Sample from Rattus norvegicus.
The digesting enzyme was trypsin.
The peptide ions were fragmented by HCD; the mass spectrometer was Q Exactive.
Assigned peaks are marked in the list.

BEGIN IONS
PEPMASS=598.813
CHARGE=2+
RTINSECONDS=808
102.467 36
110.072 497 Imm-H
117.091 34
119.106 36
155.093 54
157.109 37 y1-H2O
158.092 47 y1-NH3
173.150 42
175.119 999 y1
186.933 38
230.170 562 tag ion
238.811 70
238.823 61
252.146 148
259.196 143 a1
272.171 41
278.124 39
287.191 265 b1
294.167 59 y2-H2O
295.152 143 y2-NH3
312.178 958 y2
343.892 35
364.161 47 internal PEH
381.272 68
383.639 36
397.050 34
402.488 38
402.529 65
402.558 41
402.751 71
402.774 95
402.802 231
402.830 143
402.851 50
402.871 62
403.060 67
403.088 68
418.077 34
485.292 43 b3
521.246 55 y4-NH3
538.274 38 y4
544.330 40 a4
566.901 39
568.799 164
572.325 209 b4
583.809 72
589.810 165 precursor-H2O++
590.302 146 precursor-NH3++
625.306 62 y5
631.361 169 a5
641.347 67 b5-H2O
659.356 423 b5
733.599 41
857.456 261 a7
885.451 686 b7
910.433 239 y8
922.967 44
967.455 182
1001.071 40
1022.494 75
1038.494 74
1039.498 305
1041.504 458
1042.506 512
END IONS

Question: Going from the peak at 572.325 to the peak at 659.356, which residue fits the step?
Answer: That is a gap of 87.031, so it matches serine (S) (residue mass 87.032).

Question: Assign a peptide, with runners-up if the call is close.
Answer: [TMT6plex]-GPTSSPEHR
Confidence in the match: almost certain

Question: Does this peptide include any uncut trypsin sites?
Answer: The peptide contains none.